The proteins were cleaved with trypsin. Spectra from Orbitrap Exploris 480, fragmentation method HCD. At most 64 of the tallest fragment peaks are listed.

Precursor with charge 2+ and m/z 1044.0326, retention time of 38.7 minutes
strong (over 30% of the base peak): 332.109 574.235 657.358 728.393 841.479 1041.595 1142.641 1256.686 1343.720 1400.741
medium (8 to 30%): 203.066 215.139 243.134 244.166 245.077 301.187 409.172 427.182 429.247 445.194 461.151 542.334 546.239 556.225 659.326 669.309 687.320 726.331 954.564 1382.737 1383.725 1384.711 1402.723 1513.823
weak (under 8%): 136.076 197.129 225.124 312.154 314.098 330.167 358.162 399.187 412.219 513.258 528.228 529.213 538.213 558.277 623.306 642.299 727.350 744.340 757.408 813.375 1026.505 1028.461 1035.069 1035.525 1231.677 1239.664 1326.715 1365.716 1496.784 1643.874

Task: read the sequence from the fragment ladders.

The precursor appears at m/z 1044.0326 with charge 2+; its neutral mass is 2086.051 Da.

y-ion ladder, read starting at the C-terminus, from H2O plus a proton (19.018):
y2 244.166: +225.148 = tentatively K + P, order unknown
y3 301.187: +57.021 = G
y4 429.247: +128.060 = Q
y5 542.334: +113.087 = L/I
y6 657.358: +115.024 = D
y7 728.393: +71.035 = A
y8 841.479: +113.086 = L/I
y9 954.564: +113.085 = L/I
y10 1041.595: +87.031 = S
y11 1142.641: +101.046 = T
y12 1256.686: +114.045 = N
y13 1343.720: +87.034 = S
y14 1400.741: +57.021 = G
y15 1513.823: +113.082 = L/I
Difference between MH+ and the last y ion: 573.23 = a stretch of undetermined residues

Series: b; read from: N-terminus; start: a proton (1.007):
b2 243.134: +242.127 = tentatively E + L/I, or K + N, order unknown
b3 330.167: +87.033 = S
b4 445.194: +115.027 = D
b5 574.235: +129.041 = E
b6 687.320: +113.085 = L/I
b7 744.340: +57.020 = G

Partial sequence: {242.127}SDELGSNTSLLADLQG{225.148}. L is written for L/I.

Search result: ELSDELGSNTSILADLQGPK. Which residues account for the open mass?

EL accounts for the 242.127 gap (calc. 242.127).
PK accounts for the 225.148 gap (calc. 225.148).
The peptide's calculated mass is 2086.043 Da.

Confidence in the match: 0.99
Explained peaks: [(203.066, "internal SD"), (215.139, "a2"), (225.124, "b2-H2O"), (243.134, "b2"), (244.166, "y2"), (245.077, "internal DE"), (301.187, "y3"), (312.154, "b3-H2O"), (314.098, "internal SDE-H2O"), (330.167, "b3"), (332.109, "internal SDE"), (358.162, "internal DEL"), (412.219, "y4-NH3"), (427.182, "b4-H2O"), (429.247, "y4"), (445.194, "b4"), (542.334, "y5"), (546.239, "a5"), (556.225, "b5-H2O"), (574.235, "b5"), (657.358, "y6"), (659.326, "a6"), (669.309, "b6-H2O"), (687.320, "b6"), (726.331, "b7-H2O"), (728.393, "y7"), (744.340, "b7"), (841.479, "y8"), (954.564, "y9"), (1028.461, "b10-H2O"), (1035.525, "precursor-NH3++"), (1041.595, "y10"), (1142.641, "y11"), (1239.664, "y12-NH3"), (1256.686, "y12"), (1343.720, "y13"), (1382.737, "y14-H2O"), (1383.725, "y14-NH3"), (1400.741, "y14"), (1496.784, "y15-NH3"), (1513.823, "y15")]